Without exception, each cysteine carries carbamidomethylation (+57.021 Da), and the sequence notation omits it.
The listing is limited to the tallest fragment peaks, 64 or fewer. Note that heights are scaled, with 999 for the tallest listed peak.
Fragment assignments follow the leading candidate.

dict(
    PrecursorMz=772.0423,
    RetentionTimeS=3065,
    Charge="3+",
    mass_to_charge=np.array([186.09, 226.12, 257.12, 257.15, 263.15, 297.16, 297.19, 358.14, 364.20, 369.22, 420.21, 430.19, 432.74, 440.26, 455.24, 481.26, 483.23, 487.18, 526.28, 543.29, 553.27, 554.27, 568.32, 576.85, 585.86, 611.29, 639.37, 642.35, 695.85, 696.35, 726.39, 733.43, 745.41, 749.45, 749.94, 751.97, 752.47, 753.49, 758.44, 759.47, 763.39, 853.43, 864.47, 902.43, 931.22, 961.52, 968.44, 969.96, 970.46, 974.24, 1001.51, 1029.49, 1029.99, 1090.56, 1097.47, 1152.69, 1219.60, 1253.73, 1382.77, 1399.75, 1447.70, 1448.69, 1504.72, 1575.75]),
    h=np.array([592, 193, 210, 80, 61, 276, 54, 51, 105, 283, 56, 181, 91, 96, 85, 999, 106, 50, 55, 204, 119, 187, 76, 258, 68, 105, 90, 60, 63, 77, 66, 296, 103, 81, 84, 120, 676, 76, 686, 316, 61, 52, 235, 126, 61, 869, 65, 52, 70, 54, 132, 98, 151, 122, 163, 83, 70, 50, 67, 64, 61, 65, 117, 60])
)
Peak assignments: 369.22: y3; 440.26: y4; 568.32: y5; 864.47: y8; 432.74: y8²⁺; 961.52: y9; 481.26: y9²⁺; 1090.56: y10; 1219.60: y11; 1447.70: y13; 1504.72: y14; 1575.75: y15; 1029.49: y19²⁺; 186.09: b2; 257.12: b3; 553.27: b6; 226.12: PQ internal; 297.16: APQ internal; 358.14: PME internal; 483.23: PQAW internal; 487.18: PMEE internal; 554.27: PQAWA internal; 611.29: PQAWAG internal; 1029.99: y19²⁺ isotope; 1448.69: y13 isotope
Top hit: [+43.0058]-AAAPQAWAGPMEEPPQAQAPPR
Reliability: 0.99
Modified residues: carbamylation on the N-terminus; Theoretical neutral mass: 2313.0960 Da; Mass error: +3.9 ppm; Bond coverage: 13 of 21; Protein: Drebrin (DBN1, Q16643); Protein positions: 391-412

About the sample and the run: Source organism: Homo sapiens. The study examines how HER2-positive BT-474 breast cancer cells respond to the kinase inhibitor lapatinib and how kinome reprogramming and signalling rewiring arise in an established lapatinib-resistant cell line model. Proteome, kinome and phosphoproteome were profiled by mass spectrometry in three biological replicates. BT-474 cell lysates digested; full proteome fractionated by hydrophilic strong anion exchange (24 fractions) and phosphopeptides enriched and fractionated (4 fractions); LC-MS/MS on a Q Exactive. The peptides come from proteins digested with trypsin. Note that fragmentation was by HCD.